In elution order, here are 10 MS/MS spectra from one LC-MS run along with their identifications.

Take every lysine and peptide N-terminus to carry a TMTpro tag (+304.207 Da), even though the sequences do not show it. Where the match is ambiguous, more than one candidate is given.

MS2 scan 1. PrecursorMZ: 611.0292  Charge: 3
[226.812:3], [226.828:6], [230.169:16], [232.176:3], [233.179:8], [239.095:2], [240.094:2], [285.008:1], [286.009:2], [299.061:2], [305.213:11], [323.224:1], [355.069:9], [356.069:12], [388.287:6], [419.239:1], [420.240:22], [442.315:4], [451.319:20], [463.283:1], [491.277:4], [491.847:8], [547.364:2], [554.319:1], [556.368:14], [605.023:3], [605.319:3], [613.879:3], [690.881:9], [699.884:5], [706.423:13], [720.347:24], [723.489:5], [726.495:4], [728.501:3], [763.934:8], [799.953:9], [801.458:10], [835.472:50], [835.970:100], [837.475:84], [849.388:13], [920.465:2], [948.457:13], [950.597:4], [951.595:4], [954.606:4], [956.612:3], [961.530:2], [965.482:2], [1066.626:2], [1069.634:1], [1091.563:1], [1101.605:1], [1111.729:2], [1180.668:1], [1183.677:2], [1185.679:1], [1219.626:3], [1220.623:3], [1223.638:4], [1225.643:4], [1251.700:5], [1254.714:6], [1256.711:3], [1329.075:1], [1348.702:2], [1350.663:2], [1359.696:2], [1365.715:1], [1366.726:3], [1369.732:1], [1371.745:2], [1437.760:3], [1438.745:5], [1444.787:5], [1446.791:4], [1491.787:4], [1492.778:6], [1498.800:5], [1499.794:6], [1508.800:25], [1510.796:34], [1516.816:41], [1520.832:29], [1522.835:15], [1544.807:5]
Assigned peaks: y1 (451.319), y2++ (442.315), y3++ (491.847), y4 (1111.729), y4++ (556.368), y5++ (613.879), y7++ (706.423), b1 (420.240), b2 (491.277), b3 (605.319), b4 (720.347), b5 (849.388), b6 (948.457), b7++ (690.881), y4-H2O++ (547.364), a2 (463.283), a6 (920.465), p-H2O+++ (605.023), whole tag (305.213)
Candidate: DANDEVKK
Assignment confidence: confident, 99%
Modifications: only the fixed ones | Elemental formula: C61[13C]21H138N14[15N]6O25 | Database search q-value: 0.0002 | Residues whose order the peaks leave open: none

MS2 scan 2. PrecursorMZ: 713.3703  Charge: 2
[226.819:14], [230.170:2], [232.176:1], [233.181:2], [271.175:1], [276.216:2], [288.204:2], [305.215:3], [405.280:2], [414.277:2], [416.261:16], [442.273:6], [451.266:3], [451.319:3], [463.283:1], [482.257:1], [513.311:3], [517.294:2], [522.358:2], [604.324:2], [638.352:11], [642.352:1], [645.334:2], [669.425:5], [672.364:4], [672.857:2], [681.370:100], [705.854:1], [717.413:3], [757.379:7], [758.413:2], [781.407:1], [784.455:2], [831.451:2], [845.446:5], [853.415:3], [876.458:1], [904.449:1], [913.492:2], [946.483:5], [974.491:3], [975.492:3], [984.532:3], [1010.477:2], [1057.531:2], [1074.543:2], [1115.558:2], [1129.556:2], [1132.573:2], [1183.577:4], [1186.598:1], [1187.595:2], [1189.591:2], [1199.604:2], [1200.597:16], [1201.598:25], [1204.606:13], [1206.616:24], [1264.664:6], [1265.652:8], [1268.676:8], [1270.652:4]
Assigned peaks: y2 (288.204), y3 (416.261), y5 (645.334), y6 (758.413), y7 (845.446), y8 (974.491), b4 (781.407), b6 (1010.477), y2-NH3 (271.175), b2-CH4SO (517.294), b3-CH4SO (604.324), b4-CH4SO (717.413), b5-CH4SO (831.451), b6-CH4SO (946.483), b7-CH4SO (1074.543), p-CH4SO++ (681.370), whole tag (305.215), y8 isotope (975.492)
Candidate: M[Oxidation]ESINDQIR
Assignment confidence: fairly confident, 90%
Modifications: oxidation on M1 | Elemental formula: C52[13C]7H101N15[15N]2O21S | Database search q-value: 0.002 | Residues whose order the peaks leave open: N5-D6, I8-R9
Probably co-isolated: HAEDFAK/2 at m/z 713.40, with y1 (451.319), b2 (513.311), y2 (522.358), b3 (642.352), y3 (669.425), b4 (757.379), y4 (784.455), b5 (904.449), y5 (913.492), y6 (984.532)

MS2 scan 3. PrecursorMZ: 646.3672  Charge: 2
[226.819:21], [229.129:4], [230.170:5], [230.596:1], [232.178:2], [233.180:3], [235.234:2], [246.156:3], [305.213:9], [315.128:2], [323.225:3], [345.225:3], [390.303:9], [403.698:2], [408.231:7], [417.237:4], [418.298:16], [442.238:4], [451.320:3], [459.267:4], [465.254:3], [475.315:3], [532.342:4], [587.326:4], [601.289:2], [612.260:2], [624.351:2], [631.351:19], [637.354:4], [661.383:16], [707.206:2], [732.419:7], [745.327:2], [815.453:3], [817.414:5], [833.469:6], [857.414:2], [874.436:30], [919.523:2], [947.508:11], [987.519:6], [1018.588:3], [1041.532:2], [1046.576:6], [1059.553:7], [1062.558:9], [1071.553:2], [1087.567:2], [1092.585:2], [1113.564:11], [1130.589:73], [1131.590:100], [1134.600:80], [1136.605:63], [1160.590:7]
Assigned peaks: y2 (246.156), y3 (345.225), y4 (459.267), y6 (631.351), y8 (817.414), y9 (874.436), b1 (418.298), b2 (475.315), b3 (532.342), b4 (661.383), b5 (732.419), b6 (833.469), b7 (947.508), b8 (1046.576), y2-NH3 (229.129), y4-NH3 (442.238), y9-NH3 (857.414), b6-H2O (815.453), a1 (390.303), a8 (1018.588), internal GGEA (315.128), whole tag (305.213)
Candidate: IGGEATNVAR
Assignment confidence: confident, 99%
Modifications: only the fixed ones | Elemental formula: C48[13C]7H95N15[15N]2O18 | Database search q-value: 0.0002 | Residues whose order the peaks leave open: A9-R10

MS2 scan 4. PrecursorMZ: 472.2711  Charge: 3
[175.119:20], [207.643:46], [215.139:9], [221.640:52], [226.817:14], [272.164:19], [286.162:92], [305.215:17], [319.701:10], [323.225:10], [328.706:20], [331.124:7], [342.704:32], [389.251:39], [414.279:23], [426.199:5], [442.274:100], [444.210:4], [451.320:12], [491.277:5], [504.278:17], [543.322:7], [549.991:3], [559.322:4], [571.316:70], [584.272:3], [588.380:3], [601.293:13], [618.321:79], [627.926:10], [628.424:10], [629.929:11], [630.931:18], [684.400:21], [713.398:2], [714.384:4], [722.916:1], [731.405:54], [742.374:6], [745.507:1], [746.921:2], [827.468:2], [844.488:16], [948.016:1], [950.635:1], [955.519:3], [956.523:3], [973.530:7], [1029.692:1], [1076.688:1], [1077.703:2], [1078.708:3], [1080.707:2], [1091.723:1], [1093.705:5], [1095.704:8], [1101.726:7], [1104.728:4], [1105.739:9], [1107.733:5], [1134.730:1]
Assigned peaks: y1 (175.119), y3 (389.251), y4 (504.278), y5 (618.321), y6 (731.405), y7 (844.488), y8 (973.530), b1 (442.274), b1++ (221.640), b2 (571.316), b2++ (286.162), b3 (684.400), b3++ (342.704), y5-NH3 (601.293), y6-H2O (713.398), y6-NH3 (714.384), y7-NH3 (827.468), y8-H2O (955.519), a1 (414.279), a2 (543.322), internal TI (215.139), internal NDT (331.124), internal INDT (444.210), whole tag (305.215)
Candidate: HELINDTIR
Assignment confidence: confident, 99%
Modifications: only the fixed ones | Elemental formula: C55[13C]7H104N16[15N]2O19 | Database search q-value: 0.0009 | Residues whose order the peaks leave open: T7-I8

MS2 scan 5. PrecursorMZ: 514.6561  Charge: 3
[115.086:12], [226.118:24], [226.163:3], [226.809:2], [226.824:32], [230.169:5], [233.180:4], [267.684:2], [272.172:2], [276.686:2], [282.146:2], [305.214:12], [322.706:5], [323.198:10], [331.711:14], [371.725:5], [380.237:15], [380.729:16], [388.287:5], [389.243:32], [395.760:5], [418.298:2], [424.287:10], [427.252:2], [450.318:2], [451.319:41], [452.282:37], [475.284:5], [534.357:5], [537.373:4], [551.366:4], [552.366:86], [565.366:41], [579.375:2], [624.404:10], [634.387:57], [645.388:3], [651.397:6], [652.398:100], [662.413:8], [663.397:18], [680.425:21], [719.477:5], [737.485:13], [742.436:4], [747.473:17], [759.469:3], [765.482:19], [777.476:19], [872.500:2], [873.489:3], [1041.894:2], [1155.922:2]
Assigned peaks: y1 (451.319), y1++ (226.163), y2 (552.366), y2++ (276.686), y3 (680.425), y4 (777.476), y4++ (389.243), b1 (452.282), b2 (565.366), b3 (652.398), b4 (765.482), y2-H2O (534.357), y2-H2O++ (267.684), y3-H2O (662.413), y3-NH3 (663.397), y3-H2O++ (331.711), y4-H2O (759.469), y4-H2O++ (380.237), y4-NH3++ (380.729), b3-H2O (634.387), b4-H2O (747.473), a1 (424.287), a2 (537.373), a3 (624.404), a4 (737.485), internal PQ (226.118), whole tag (305.214)
Candidate: FLSIPQTK
Assignment confidence: confident, 99%
Modifications: only the fixed ones | Elemental formula: C60[13C]14H122N12[15N]4O18 | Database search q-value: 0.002 | Residues whose order the peaks leave open: none

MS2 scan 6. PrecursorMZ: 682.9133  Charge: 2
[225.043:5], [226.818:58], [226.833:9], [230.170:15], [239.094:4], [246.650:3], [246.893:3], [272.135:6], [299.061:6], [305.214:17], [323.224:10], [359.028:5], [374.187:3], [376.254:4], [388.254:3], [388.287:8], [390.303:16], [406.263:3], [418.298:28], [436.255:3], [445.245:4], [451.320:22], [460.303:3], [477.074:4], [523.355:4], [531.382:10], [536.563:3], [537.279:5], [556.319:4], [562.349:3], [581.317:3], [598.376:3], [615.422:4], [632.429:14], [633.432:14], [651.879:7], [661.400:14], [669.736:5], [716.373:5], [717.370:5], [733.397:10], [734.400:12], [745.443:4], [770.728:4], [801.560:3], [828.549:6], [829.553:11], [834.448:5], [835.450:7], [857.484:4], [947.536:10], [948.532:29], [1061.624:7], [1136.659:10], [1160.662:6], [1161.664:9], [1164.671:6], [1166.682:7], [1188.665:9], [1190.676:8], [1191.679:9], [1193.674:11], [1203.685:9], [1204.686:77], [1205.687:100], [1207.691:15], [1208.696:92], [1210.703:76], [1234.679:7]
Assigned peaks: y4 (537.279), y6 (733.397), y7 (834.448), y8 (947.536), b1 (418.298), b2 (531.382), b3 (632.429), b5 (828.549), y2-NH3 (272.135), y6-NH3 (716.373), a1 (390.303), whole tag (305.214)
Candidate: ILTPVFTNR
Assignment confidence: fairly confident, 90%
Modifications: only the fixed ones | Elemental formula: C57[13C]7H106N14[15N]2O16 | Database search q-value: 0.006 | Residues whose order the peaks leave open: P4-V5, F6-R9

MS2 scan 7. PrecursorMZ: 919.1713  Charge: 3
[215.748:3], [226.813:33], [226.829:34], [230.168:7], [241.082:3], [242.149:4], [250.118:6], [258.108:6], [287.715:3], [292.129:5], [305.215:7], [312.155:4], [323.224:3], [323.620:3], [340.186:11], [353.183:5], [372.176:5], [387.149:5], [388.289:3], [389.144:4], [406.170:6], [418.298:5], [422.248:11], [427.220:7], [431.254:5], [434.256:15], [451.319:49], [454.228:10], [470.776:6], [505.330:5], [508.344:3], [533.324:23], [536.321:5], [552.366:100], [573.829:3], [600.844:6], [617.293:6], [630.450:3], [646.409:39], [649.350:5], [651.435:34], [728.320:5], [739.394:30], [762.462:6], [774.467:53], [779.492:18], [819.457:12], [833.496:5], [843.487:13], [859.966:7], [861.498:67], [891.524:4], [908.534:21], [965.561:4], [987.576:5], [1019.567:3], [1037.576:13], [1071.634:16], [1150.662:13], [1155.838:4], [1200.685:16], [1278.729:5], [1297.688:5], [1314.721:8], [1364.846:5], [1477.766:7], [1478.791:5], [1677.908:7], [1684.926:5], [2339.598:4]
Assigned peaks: y1 (451.319), y2 (552.366), y3 (651.435), y4 (779.492), y5 (908.534), y6 (1037.576), y7 (1150.662), y8 (1278.729), b1 (434.256), b2 (533.324), b3 (646.409), b4 (774.467), b5 (861.498), b7 (1071.634), b8 (1200.685), b9 (1314.721), y4-NH3 (762.462), y6-H2O (1019.567), b5-H2O (843.487), b9-NH3 (1297.688), a2 (505.330), internal IQ (242.149), internal EQ (258.108), internal YQ (292.129), internal PLE (340.186), internal LEE (372.176), internal EEQ (387.149), internal NYQ (406.170), internal SPLE (427.220), internal PLEN (454.228), internal PLENY (617.293), whole tag (305.215)
Candidate: EVIQSPLENYQLEEQVTK
Assignment confidence: confident, 99%
Modifications: only the fixed ones | Elemental formula: C110[13C]14H201N25[15N]4O40 | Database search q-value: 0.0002 | Residues whose order the peaks leave open: P6-L7

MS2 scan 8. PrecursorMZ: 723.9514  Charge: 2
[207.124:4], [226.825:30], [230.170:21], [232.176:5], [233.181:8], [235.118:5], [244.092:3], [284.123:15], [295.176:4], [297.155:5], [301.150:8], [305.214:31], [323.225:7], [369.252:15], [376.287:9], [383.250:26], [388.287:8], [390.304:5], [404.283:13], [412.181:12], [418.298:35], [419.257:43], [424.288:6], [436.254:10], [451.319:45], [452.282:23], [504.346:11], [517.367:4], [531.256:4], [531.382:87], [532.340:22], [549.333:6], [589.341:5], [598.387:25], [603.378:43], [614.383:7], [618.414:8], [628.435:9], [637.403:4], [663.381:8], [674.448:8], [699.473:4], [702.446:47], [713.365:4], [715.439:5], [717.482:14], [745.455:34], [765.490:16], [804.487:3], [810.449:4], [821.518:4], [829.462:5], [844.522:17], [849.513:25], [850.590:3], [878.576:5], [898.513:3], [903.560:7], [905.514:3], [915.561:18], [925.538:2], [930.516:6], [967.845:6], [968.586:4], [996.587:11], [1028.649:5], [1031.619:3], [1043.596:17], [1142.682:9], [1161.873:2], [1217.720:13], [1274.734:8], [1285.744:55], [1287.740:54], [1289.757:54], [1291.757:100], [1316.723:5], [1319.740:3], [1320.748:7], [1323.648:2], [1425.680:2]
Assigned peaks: y1 (451.319), y2 (598.387), y3 (745.455), y4 (844.522), y5 (915.561), y6 (1028.649), b1 (419.257), b2 (532.340), b3 (603.378), b4 (702.446), b5 (849.513), b6 (996.587), a2 (504.346), a4 (674.448), a5 (821.518), a6 (968.586), p-NH3++ (715.439), whole tag (305.214)
Candidate: NIAVFFK
Assignment confidence: confident, 99%
Modifications: only the fixed ones | Elemental formula: C58[13C]14H113N11[15N]4O15 | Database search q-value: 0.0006 | Residues whose order the peaks leave open: none
Probably co-isolated: VLTVWQQLR/2 at m/z 723.94, with b2 (517.367), b3 (618.414), b4 (717.482), y6 (829.462), b5 (903.560), y7 (930.516), b6 (1031.619), y8 (1043.596)

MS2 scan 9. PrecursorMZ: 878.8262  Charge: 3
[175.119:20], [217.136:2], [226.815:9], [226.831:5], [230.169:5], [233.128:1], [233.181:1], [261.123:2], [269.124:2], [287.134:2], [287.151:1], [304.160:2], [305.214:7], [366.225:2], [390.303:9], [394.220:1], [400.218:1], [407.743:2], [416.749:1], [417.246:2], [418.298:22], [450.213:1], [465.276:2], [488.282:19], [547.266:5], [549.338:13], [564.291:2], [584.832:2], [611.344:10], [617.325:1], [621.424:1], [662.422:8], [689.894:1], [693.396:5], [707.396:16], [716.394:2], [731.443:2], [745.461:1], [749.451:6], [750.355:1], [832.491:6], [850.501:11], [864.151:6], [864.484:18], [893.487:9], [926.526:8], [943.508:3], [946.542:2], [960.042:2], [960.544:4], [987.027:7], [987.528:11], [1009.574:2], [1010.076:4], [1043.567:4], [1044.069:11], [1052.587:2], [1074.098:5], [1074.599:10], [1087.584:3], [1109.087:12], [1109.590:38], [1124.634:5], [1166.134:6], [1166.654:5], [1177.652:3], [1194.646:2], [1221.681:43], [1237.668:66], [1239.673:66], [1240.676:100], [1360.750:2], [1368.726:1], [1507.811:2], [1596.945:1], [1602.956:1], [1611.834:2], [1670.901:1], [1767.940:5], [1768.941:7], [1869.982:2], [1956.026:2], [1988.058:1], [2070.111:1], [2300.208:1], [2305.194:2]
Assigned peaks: y1 (175.119), y2 (304.160), y3 (417.246), y4 (488.282), y5 (617.325), y6 (716.394), y8 (926.526), y10 (1124.634), y11 (1221.681), y11++ (611.344), y16++ (943.508), y17++ (987.027), y18++ (1043.567), y19++ (1109.087), b1 (418.298), b2 (549.338), b3 (662.422), b4 (749.451), b5 (850.501), b9++ (707.396), b14++ (960.042), b15++ (1009.574), b16++ (1074.098), y2-NH3 (287.134), y3-NH3 (400.218), y12-NH3 (1360.750), y13-NH3 (1507.811), y14-NH3 (1670.901), y15-NH3 (1767.940), y17-NH3 (1956.026), b4-H2O (731.443), b5-H2O (832.491), b8-H2O (1239.673), a1 (390.303), internal PY-CO (233.128), internal PY (261.123), internal PYFR (564.291), whole tag (305.214), b14++ isotope (960.544), y17++ isotope (987.528), b15++ isotope (1010.076), b16++ isotope (1074.599), b8-H2O isotope (1240.676), y15-NH3 isotope (1768.941)
Candidate: IMISTPYFRPPTPIVEALER
Assignment confidence: confident, 99%
Modifications: only the fixed ones | Elemental formula: C116[13C]7H197N27[15N]2O32S | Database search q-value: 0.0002 | Residues whose order the peaks leave open: P6-R9, P11-T12, P13-I14

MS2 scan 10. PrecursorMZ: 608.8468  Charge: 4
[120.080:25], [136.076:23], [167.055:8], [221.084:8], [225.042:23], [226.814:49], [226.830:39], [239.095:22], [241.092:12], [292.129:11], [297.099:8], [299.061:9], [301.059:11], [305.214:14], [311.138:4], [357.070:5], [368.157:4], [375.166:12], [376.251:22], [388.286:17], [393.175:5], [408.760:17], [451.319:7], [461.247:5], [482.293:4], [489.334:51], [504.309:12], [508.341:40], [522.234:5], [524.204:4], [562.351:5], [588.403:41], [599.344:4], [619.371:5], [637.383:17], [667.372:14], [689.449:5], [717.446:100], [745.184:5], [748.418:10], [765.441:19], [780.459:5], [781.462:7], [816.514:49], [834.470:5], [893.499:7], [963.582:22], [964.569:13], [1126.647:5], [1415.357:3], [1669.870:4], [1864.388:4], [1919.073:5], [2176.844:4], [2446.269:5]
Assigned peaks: y2 (508.341), y3 (637.383), y4 (765.441), y5 (893.499), b1 (376.251), b2 (489.334), b3 (588.403), b4 (717.446), b5 (816.514), b6 (963.582), b7 (1126.647), y3-H2O (619.371), y4-NH3 (748.418), a4 (689.449), internal YQ (292.129), internal FY (311.138), internal YQT-H2O (375.166), internal YQT (393.175), internal EK (562.351), immonium F (120.080), immonium Y (136.076), whole tag (305.214)
Candidate: ALVEVFYQTLAQQEKG
Assignment confidence: confident, 99%
Modifications: only the fixed ones | Elemental formula: C99[13C]14H180N22[15N]4O32 | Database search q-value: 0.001 | Residues whose order the peaks leave open: Q8-A11, K15-G16

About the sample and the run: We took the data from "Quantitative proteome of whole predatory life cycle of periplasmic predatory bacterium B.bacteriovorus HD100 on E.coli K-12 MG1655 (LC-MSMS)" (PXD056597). Sampled organism(s): Bdellovibrio bacteriovorus HD100. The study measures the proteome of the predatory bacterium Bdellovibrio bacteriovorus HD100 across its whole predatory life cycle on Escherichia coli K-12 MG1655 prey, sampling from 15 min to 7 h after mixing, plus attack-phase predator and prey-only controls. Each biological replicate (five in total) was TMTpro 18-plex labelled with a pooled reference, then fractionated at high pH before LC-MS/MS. The sample: strain: HD100 and K-12 MG1655; material: cell pellet; genotype: wild type; medium: Ca/HEPES buffer. Enzyme used for proteolysis: trypsin. Measured on Orbitrap Fusion Lumos.